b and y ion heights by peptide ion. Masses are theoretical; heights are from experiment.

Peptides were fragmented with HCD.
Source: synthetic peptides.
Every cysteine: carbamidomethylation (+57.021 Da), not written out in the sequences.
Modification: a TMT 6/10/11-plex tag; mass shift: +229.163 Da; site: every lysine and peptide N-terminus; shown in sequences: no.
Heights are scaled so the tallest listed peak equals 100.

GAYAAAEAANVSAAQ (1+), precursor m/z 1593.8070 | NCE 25
521.2921, 9 "b3"
592.3292, 16 "b4"
663.3663, 19 "b5"
734.4034, 23 "b6"
863.4460, 49 "b7"
934.4832, 49 "b8"
1005.5203, 47 "b9"
1119.5632, 47 "b10"
1218.6316, 100 "b11"
1305.6637, 33 "b12"
1376.7008, 31 "b13"
1447.7379, 68 "b14"

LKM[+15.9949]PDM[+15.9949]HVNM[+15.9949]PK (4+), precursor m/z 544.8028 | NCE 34
237.1679, 11 "y2++"
310.6856, 5 "y3++"
343.2543, 1 "b1"
350.7597, 3 "b2++"
367.7071, 7 "y4++"
376.2757, 11 "y1"
417.2413, 2 "y5++"
424.2774, 7 "b3++"
448.5787, 24 "b7+++"
473.3285, 100 "y2"
481.6015, 11 "b8+++"
485.7707, 3 "y6++"
519.6158, 30 "b9+++"
530.3173, 49 "b5++"
559.2884, 9 "y7++"
568.6276, 10 "b10+++"
603.8350, 15 "b6++"
620.3639, 8 "y3"
672.3644, 18 "b7++"
721.8986, 2 "b8++"
734.4068, 18 "y4"
778.9201, 1 "b9++"
833.4752, 1 "y5"

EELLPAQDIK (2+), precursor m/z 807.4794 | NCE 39
359.2128, 28 "b1"
376.2757, 44 "y1"
450.7712, 2 "y6++"
488.2554, 100 "b2"
489.3598, 67 "y2"
601.3395, 100 "b3"
604.3867, 14 "y3"
714.4235, 64 "b4"
732.4453, 10 "y4"
803.4824, 7 "y5"
811.4763, 3 "b5"
882.5134, 6 "b6"
900.5352, 67 "y6"
1010.5720, 2 "b7"
1013.6193, 9 "y7"
1125.5989, 10 "b8"
1126.7034, 3 "y8"
1238.6830, 2 "b9"
1255.7460, 3 "y9"

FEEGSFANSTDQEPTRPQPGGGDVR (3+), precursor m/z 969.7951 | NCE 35
175.1190, 17 "y1"
274.1874, 100 "y2"
377.2386, 7 "b1"
506.2812, 11 "b2"
618.8258, 8 "y12++"
635.3238, 9 "b3"
657.3315, 9 "y7"
683.3471, 1 "y13++"
692.3453, 5 "b4"
747.3764, 16 "y14++"
779.3773, 9 "b5"
882.4428, 15 "y9"
926.4457, 8 "b6"
991.4697, 2 "y19++"
997.4828, 8 "b7"
1013.4712, 2 "b16++"
1065.0039, 1 "y20++"
1111.5258, 6 "b8"
1126.0269, 2 "b18++"
1137.0308, 3 "y22++"
1198.5577, 2 "b9"
1201.5520, 3 "y23++"
1236.6444, 1 "y12"
1266.0732, 2 "y24++"
1299.6055, 1 "b10"
1317.5989, 20 "b23++"
1367.1332, 2 "b24++"
1414.6324, 10 "b11"
1542.6910, 1 "b12"
1671.7335, 3 "b13"

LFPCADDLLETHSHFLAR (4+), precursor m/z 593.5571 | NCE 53
175.1190, 17 "y1"
246.1561, 6 "y2"
343.2543, 100 "b1"
359.2401, 6 "y3"
434.2328, 1 "y7++"
490.3227, 94 "b2"
506.3085, 10 "y4"
587.3754, 1 "b3"
643.3674, 9 "y5"
730.3995, 13 "y6"
747.4061, 2 "b4"
867.4584, 4 "y7"
968.5061, 3 "y8"
1097.5487, 2 "y9"